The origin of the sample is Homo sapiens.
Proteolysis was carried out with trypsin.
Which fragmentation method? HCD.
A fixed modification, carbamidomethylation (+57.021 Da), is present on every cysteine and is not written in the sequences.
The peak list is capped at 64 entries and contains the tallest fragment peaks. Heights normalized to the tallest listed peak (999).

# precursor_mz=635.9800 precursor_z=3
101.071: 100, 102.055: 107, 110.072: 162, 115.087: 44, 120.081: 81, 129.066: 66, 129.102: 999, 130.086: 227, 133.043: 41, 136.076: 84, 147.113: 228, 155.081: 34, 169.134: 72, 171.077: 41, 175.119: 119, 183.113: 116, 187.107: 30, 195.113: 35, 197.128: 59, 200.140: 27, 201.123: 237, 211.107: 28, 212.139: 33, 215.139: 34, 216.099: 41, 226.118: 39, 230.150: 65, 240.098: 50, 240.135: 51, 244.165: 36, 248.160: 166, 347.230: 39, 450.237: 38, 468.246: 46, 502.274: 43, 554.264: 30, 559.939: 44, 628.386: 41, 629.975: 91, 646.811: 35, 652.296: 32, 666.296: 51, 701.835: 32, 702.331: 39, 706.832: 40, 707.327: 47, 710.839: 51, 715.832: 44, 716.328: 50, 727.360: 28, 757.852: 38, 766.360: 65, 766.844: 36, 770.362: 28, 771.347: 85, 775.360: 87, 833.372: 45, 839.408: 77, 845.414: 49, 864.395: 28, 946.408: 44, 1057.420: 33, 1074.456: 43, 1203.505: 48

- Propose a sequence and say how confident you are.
  EVKEQCEERIEEVTK
Match confidence: 0.99

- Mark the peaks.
  101.071 Q immonium; 102.055 a1; 129.102 y1-H2O; 130.086 y1-NH3; 133.043 C(cam) immonium; 147.113 y1; 201.123 a2; 211.107 b2-H2O; 230.150 y2-H2O; 248.160 y2; 347.230 y3; 468.246 b4-H2O; 502.274 y8++; 559.939 y13+++; 629.975 precursor-H2O+++; 646.811 y10++; 701.835 y11-H2O++; 702.331 y11-NH3++; 706.832 b11-H2O++; 707.327 b11-H2O++ isotope; 710.839 y11++; 715.832 b11++; 716.328 b11++ isotope; 766.360 y12-H2O++; 766.844 y12-NH3++; 771.347 b12-H2O++; 775.360 y12++; 839.408 y13++